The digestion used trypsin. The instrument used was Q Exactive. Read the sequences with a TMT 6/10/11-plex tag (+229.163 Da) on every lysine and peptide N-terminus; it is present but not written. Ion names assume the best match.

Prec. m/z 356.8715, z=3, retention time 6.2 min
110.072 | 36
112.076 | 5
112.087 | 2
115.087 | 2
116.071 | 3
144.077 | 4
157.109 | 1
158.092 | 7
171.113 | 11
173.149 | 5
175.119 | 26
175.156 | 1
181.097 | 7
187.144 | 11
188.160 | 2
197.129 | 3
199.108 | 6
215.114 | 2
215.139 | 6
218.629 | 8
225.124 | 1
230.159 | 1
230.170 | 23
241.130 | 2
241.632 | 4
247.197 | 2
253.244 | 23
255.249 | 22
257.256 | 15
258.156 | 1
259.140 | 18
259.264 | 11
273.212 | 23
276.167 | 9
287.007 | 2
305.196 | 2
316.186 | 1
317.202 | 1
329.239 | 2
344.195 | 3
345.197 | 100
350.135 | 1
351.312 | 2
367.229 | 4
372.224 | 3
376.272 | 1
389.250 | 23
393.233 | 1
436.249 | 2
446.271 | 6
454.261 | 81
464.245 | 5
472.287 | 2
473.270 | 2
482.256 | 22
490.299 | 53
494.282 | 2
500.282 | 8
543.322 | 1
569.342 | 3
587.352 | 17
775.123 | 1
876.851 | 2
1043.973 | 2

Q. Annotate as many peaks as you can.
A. 175.12: y1; 276.17: y2; 389.25: y3; 490.30: y4; 587.35: y5; 345.20: b1; 482.26: b2; 241.63: b2^2; 157.11: y1-H2O; 158.09: y1-NH3; 258.16: y2-H2O; 259.14: y2-NH3; 372.22: y3-NH3; 472.29: y4-H2O; 473.27: y4-NH3; 569.34: y5-H2O; 464.25: b2-H2O; 317.20: a1; 454.26: a2; 171.11: internal PT-CO; 181.10: internal PT-H2O; 187.14: internal TI-CO; 197.13: internal TI-H2O; 199.11: internal PT; 215.14: internal TI; 316.19: internal TIT; 110.07: immonium H; 112.09: immonium R-NH3; 230.17: tag ion

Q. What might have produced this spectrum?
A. DHPTITR
Probability correct: 99%

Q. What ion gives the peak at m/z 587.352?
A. Peak m/z 587.352 -> y5: the last 5 residues (PTITR), charge 1+.

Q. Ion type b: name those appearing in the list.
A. b1 and b2.

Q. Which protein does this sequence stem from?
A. N-carbamoylputrescine amidase (KIW84_014776, A0A9D5BNQ5, Pisum sativum), residues 71 to 77.

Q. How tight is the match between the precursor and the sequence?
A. The deviation from the calculated m/z of 356.8715 is 0.0 ppm.